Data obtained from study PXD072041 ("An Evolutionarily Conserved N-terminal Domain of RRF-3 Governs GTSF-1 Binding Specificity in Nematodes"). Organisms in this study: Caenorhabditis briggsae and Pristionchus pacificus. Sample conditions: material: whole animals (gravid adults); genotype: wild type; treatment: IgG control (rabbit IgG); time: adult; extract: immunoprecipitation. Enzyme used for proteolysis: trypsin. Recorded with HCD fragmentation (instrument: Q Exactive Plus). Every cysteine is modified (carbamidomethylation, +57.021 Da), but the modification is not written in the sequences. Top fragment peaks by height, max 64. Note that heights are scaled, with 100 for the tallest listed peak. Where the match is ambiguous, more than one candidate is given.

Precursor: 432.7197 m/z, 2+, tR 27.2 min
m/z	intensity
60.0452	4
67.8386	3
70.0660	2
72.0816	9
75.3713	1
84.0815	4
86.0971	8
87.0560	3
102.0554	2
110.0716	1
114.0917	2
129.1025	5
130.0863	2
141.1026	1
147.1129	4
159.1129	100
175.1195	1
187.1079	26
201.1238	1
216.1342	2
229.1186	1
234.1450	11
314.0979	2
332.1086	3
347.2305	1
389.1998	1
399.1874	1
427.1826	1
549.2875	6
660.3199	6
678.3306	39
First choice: SVEDSISK
Match probability: 95%
Runners-up: SVEESVSK 5%
The fragments do not clearly separate these candidates.
PTMs: none | Theoretical neutral mass: 863.4236 Da | Mass error: +1.4 ppm | Explained intensity: 93% | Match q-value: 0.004 | Protein: Glutamate dehydrogenase (WBGene00304687, A0A8R1V652) | Organism: Pristionchus pacificus | Residues the ladder does not order: D4-S5
Fragment ions under the best match: 147.1129 (y1) | 234.1450 (y2) | 347.2305 (y3) | 549.2875 (y5) | 678.3306 (y6) | 389.1998 (y7^2) | 187.1079 (b2) | 129.1025 (y1-H2O) | 130.0863 (y1-NH3) | 216.1342 (y2-H2O) | 660.3199 (y6-H2O) | 60.0452 (a1) | 159.1129 (a2) | 201.1238 (internal SI) | 229.1186 (internal VE) | 314.0979 (internal EDS-H2O) | 332.1086 (internal EDS) | 72.0816 (imm(V)) | 84.0815 (imm(K-NH3)) | 86.0971 (imm(L/I)) | 102.0554 (imm(E))